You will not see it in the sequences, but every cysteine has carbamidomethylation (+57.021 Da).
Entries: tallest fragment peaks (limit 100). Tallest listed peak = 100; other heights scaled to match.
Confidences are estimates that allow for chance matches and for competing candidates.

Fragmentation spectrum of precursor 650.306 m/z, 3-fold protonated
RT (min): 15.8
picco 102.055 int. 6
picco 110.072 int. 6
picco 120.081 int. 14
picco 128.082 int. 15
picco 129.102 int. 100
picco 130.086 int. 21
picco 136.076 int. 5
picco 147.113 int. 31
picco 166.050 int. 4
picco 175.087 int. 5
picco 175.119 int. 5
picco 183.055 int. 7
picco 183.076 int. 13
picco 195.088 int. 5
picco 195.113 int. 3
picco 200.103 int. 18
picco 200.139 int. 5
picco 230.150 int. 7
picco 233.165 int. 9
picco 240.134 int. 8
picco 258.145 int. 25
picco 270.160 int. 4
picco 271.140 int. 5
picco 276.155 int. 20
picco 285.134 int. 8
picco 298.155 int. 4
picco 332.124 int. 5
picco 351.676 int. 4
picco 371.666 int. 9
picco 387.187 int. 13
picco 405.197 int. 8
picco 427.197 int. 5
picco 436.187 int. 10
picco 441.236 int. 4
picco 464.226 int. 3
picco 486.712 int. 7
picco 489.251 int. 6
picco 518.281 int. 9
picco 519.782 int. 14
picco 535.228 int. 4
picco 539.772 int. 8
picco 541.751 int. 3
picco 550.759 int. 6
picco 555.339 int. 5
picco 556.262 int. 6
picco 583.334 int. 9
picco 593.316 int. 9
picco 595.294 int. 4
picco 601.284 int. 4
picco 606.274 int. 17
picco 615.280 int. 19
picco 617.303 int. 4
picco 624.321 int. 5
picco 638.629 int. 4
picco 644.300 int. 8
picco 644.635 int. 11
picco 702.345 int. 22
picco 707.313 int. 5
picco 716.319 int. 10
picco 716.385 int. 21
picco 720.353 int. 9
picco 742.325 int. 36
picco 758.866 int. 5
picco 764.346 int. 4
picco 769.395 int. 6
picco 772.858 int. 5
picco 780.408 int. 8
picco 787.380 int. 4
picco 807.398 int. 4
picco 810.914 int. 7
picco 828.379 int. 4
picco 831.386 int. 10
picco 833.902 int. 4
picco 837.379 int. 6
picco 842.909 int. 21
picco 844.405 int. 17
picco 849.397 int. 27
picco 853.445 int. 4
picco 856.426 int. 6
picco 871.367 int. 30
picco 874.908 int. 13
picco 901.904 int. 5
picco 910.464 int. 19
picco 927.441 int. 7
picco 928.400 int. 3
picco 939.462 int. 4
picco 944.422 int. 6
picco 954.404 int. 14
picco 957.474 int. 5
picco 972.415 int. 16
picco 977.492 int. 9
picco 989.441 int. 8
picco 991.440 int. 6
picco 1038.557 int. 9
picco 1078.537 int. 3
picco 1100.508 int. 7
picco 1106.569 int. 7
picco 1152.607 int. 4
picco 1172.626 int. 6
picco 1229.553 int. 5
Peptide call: FHRDADETKEW(ox)IEEK (probable)
Modifications: oxidation on W11; Chemical formula: C85H125N23O30; Calculated mass: 1947.8963 Da; Explained intensity: 63%; Cleavages seen: 13 of 14; Protein's organism: Homo sapiens; Neutral mass: 1947.896 Da; Stretches of unproven order: A5-D6
Annotated peaks:
102.055,E immonium
110.072,H immonium
120.081,F immonium
129.102,y1-H2O
130.086,y1-NH3
147.113,y1
230.150,int. TK
258.145,y2-H2O
276.155,y2
285.134,b2
332.124,int. EW(ox)
351.676,y5-H2O^2+
371.666,b6^2+
387.187,y3-H2O
405.197,y3
436.187,b7^2+
441.236,b3
486.712,b8^2+
489.251,y7^2+
518.281,y4
539.772,y8^2+
541.751,b9-H2O^2+
550.759,b9^2+
556.262,b4
595.294,y9-H2O^2+
601.284,y14^3+
606.274,b10-H2O^2+
615.280,b10^2+
644.300,precursor-H2O^3+
644.635,precursor-NH3^3+
702.345,y5-H2O
707.313,b11-H2O^2+
716.319,b11^2+
720.353,y5
742.325,b6
764.346,b12-NH3^2+
772.858,b12^2+
828.379,b13-H2O^2+
831.386,y6-H2O
837.379,b13^2+
849.397,y6
871.367,b7
901.904,b14^2+
944.422,a8
954.404,b8-H2O
972.415,b8
977.492,y7
1078.537,y8
1100.508,b9
1229.553,b10

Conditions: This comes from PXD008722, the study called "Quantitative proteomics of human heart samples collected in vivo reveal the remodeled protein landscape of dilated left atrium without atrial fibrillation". Taxon: Homo sapiens. Conditions of this sample: material: right atrium biopsy; clinical group: mitral valve regurgitation; fraction: 2. The proteins underwent trypsin digestion. The peptide ions were fragmented by HCD; the mass spectrometer was Q Exactive.